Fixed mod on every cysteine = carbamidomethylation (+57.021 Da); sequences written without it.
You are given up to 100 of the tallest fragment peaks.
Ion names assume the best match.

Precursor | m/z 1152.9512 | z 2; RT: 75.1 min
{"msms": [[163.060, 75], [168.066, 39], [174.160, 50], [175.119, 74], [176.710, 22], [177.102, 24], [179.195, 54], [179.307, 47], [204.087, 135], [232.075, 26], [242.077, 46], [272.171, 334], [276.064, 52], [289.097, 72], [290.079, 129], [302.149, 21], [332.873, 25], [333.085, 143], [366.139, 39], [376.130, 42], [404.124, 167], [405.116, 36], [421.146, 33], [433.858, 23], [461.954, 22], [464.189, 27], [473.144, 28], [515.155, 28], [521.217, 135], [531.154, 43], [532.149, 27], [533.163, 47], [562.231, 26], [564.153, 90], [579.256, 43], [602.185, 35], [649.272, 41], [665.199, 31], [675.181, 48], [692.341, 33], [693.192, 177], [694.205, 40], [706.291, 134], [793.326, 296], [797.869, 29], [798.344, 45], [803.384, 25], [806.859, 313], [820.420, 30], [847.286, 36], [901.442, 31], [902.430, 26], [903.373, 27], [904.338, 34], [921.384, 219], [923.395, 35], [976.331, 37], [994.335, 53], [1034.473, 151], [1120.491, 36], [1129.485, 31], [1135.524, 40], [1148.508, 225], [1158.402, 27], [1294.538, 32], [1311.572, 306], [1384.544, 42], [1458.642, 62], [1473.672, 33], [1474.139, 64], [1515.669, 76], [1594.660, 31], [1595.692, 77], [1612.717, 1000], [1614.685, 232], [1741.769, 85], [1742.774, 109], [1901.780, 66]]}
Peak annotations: 1612.72: y14, 806.86: y14(2+), 1311.57: y11, 793.33: y7, 1148.51: y10, 921.38: y8, 693.19: b6, 404.12: b4, 1034.47: y9, 333.09: b3, 521.22: y4, 706.29: y6, 290.08: internal CE, 1742.77: y15+i, 564.15: b5, 1741.77: y15, 1595.69: y14-NH3, 1515.67: y13, 175.12: y1, 289.10: internal CGA, 1901.78: y16, 1458.64: y12, 994.34: b9, 276.06: b2, 675.18: b6-H2O, 798.34: y14-NH3(2+), 579.26: internal PGFYN, 376.13: a4, 1384.54: b12, 649.27: y5, 976.33: b9-H2O, 847.29: b8, 692.34: internal PGFYNL, 1294.54: y11-NH3, 665.20: a6, 797.87: y14-H2O(2+), 464.19: y3, 903.37: y8-H2O, 232.08: internal AC, 302.15: internal PGF
Assignment: DCGACEPGFYNLQSGQGCER
Confidence: near certain, 99%
Monoisotopic mass: 2303.8994 Da
Precursor mass error: -5.0 ppm
Intensity explained: 71%
Bonds covered: 17 of 19
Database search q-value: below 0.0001
Precursor neutral mass: 2303.888 Da

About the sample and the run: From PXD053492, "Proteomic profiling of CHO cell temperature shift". Sampled organism(s): Cricetulus griseus. Conditions of this sample: strain: CHO-K1 (monoclonal antibody producing); material: cells; medium: SFM-II; treatment: 37 °C (no shift). Protease for the digest: trypsin. Tandem mass spectra were obtained on Orbitrap Eclipse by means of HCD fragmentation.